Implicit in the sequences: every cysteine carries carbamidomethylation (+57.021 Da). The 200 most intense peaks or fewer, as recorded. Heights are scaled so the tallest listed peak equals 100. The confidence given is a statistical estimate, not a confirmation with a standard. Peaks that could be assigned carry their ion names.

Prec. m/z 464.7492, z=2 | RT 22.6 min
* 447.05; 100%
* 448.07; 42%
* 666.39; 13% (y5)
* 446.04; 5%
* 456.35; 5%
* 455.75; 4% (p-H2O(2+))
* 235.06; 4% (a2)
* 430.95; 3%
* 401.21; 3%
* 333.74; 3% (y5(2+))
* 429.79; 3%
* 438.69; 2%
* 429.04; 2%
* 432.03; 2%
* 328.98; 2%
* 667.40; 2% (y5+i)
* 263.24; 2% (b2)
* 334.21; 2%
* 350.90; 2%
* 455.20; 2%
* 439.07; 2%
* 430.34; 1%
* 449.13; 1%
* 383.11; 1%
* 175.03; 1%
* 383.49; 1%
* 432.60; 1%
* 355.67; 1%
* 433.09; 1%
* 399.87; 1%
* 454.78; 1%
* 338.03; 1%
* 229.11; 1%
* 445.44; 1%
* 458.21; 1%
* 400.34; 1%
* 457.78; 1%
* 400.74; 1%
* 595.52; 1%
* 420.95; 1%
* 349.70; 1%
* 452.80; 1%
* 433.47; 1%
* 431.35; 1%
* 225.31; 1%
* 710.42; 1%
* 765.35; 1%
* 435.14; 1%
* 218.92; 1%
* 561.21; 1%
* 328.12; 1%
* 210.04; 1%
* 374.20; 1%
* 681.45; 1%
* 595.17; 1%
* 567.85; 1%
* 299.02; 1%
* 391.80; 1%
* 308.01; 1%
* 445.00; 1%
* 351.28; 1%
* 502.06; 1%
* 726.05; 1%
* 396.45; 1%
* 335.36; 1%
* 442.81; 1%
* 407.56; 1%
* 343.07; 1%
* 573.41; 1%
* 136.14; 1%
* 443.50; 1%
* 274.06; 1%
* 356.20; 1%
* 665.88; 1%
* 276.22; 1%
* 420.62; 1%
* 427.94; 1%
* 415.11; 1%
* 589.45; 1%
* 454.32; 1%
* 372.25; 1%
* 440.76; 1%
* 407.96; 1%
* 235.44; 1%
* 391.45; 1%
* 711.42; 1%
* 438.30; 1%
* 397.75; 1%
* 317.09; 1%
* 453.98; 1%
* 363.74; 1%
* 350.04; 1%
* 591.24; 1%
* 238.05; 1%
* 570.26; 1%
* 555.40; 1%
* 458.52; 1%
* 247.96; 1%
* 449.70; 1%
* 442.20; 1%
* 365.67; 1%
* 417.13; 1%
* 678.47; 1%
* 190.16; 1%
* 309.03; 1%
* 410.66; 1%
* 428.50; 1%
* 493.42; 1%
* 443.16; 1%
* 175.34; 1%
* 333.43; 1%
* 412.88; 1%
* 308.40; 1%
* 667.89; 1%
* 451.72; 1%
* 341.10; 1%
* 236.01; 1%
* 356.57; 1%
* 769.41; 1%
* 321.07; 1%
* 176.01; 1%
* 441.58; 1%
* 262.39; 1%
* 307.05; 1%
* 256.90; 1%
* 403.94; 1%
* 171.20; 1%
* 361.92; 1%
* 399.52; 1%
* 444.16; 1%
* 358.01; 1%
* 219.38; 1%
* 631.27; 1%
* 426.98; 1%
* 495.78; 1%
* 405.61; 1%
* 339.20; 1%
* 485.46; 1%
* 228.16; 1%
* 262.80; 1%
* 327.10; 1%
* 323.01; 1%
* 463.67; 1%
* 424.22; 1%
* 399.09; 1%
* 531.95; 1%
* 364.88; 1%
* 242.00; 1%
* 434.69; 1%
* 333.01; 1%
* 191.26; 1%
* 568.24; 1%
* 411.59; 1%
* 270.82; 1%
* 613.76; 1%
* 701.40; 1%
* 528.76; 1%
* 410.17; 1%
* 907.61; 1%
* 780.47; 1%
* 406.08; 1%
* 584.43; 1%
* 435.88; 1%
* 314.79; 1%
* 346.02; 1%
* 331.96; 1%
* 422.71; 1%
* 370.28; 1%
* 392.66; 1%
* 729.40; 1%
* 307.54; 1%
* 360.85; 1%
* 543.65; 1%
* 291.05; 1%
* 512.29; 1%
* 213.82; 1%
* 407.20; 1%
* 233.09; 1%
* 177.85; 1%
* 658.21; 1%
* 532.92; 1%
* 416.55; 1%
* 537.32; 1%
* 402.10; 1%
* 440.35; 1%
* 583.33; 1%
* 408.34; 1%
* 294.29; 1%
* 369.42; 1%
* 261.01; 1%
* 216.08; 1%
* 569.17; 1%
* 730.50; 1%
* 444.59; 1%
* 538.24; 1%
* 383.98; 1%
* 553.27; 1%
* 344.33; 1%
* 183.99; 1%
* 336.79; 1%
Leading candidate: YVAEKYR
Confidence: 90%
Alternative assignments: none found
Modifications: none; Mass error: +2.6 ppm; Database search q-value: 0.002; Protein match: Glutathione S-transferase F9 (GSTF9, O80852); Position in protein: 72-78; Taxon: Arabidopsis thaliana; Neutral mass: 927.484 Da

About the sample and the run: Taxonomy: Arabidopsis thaliana. Recorded for this sample: strain: Col-0; material: seedlings; time: 12 days growth; extract: Strep-Tactin affinity purification of TST-AGO1 complexes. The proteins had been digested by trypsin. Fragmentation by CID; spectra measured on Orbitrap Fusion. The fragment scans are low resolution (about ±0.5 m/z).